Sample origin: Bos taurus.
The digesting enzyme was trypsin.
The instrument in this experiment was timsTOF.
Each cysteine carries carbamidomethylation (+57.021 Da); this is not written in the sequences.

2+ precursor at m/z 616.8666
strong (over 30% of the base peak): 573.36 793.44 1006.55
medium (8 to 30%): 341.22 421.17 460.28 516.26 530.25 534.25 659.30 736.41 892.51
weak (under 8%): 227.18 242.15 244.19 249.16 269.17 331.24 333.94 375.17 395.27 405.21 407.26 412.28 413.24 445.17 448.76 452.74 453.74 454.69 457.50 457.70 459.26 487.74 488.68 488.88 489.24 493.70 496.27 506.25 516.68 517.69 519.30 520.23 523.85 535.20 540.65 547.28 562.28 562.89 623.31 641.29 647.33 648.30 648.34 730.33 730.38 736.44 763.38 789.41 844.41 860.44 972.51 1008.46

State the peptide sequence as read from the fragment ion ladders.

The precursor is at m/z 616.8666, its charge is 2+, and its neutral mass is 1231.719 Da.

y series (read from the C-terminus; start 19.018, water plus a proton):
y 331.24: +312.22 = tentatively R + R
y 460.28: +129.04 = E
y 573.36: +113.08 = L/I
y 736.41: +163.05 = Y
y 793.44: +57.03 = G
y 892.51: +99.07 = V
y 1006.55: +114.04 = N
Whole peptide (MH+) minus the last y ion: 226.18 = tentatively L/I + L/I

b ions: N-terminus first, starting mass one proton (1.007):
b2 227.18: +226.17 = tentatively L/I + L/I
b3 341.22: +114.04 = N

That gives [226.17 Da]NVGYLE[312.22 Da]; these steps do not settle the rest. L stands for leucine or isoleucine, which have the same mass.

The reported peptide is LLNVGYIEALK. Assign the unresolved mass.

LL weighs 226.168, for the gap of 226.17.
ALK weighs 312.216, for the gap of 312.22.
The whole peptide comes to 1231.718 Da, against 1231.719 measured.

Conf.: firm, 99%
Interpreted peaks: [(227.18, "b2"), (331.24, "y3"), (341.22, "b3"), (460.28, "y4"), (573.36, "y5"), (736.41, "y6"), (793.44, "y7"), (892.51, "y8"), (1006.55, "y9")]